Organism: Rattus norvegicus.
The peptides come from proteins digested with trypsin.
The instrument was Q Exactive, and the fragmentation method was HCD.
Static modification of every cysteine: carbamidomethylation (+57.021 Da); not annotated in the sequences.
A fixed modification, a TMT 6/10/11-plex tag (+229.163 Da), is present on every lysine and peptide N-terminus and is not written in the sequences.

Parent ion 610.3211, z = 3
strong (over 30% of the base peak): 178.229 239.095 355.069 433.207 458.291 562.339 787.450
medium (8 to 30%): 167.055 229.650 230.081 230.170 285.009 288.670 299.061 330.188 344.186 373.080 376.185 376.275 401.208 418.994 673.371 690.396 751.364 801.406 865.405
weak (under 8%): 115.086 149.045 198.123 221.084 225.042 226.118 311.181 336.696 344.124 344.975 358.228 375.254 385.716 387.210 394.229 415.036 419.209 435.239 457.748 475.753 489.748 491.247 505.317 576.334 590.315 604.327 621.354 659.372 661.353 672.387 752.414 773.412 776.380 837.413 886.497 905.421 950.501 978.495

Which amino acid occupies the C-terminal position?
That is lysine (K).

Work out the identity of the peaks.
{"376.28": "y(1)", "505.32": "y(2)", "562.34": "y(3)", "690.40": "y(4)", "787.45": "y(5)", "394.23": "y(5)(2+)", "358.23": "b(1)", "672.39": "y(4)-18", "673.37": "y(4)-17", "336.70": "y(4)-18(2+)", "385.72": "y(5)-17(2+)", "604.33": "b(3)-64", "751.36": "b(4)-64", "865.41": "b(5)-64", "978.50": "b(6)-64", "230.17": "tag ion"}

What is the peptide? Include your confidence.
QM[+15.9949]YM[+15.9949]NLPQGEK
Estimated confidence: fairly high
Alternatives: n/a

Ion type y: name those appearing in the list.
y1, y2, y3, y4 and y5.

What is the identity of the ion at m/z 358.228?
mz=358.228; ion=b(1); description=the first residue (Q), charge 1+

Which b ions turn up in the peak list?
b1.